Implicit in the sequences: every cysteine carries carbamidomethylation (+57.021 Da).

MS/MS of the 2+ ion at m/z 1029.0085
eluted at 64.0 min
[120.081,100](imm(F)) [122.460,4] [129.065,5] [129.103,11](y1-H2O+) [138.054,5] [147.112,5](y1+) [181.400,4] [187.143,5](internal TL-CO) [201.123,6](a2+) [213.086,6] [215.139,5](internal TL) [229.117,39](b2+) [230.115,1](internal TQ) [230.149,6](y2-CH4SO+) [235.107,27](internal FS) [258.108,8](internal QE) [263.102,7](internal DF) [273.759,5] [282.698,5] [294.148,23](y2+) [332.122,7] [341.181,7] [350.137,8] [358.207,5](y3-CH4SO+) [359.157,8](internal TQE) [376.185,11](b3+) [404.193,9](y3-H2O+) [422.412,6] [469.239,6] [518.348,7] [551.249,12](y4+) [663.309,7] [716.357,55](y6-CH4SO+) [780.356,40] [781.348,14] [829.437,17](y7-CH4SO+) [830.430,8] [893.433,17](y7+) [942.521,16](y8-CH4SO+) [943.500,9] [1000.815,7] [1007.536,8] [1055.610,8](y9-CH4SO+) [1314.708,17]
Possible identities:
#1 LDFSSETGTLLITQEQM[Oxidation]K (confidence 0.90)
Modified residues: oxidation on M17 | Error: -0.5 ppm

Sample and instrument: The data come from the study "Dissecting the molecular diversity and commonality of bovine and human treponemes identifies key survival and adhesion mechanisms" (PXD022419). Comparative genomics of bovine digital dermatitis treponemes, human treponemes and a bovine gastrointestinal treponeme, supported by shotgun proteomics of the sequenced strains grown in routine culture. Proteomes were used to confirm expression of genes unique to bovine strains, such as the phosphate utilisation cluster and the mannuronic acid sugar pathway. Recorded for this sample: material: cell pellet. Digestion: trypsin. Spectra from Q Exactive.